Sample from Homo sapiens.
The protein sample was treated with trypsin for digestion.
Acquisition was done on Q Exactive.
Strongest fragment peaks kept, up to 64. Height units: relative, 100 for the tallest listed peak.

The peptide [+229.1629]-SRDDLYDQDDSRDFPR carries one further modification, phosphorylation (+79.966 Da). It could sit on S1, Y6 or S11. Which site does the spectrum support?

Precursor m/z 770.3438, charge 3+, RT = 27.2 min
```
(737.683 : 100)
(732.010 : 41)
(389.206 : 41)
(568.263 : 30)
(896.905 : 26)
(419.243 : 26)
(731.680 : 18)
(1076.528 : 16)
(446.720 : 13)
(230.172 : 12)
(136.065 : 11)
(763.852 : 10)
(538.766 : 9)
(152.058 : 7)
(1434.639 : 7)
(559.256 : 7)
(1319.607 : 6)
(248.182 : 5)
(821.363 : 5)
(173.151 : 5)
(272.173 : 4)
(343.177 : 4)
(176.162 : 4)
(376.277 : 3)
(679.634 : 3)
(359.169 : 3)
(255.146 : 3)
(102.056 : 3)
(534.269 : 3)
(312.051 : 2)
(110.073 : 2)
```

[+229.1629]-S[+79.9663]RDDLYDQDDSRDFPR, with S1 as the site. y12(2+) at 763.852 and y13(2+) at 821.363: consistent with S1, not with Y6. The fragment evidence, y6(2+) at 389.206, y7(2+) at 446.720 and y9(2+) at 568.263, agrees with S1 but not with S11.

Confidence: 99%
Matched peaks:
m/z 230.172: whole tag
m/z 255.146: y2-17
m/z 272.173: y2
m/z 343.177: b4-98(2+)
m/z 359.169: int DSR
m/z 389.206: y6(2+)
m/z 419.243: y3
m/z 446.720: y7(2+)
m/z 534.269: y4
m/z 538.766: b7-98(2+)
m/z 559.256: y9-18(2+)
m/z 568.263: y9(2+)
m/z 737.683: precursor-98(3+)
m/z 763.852: y12(2+)
m/z 821.363: y13(2+)
m/z 896.905: b13-98(2+)
m/z 1076.528: b7-98
m/z 1319.607: b9-98
m/z 1434.639: b10-98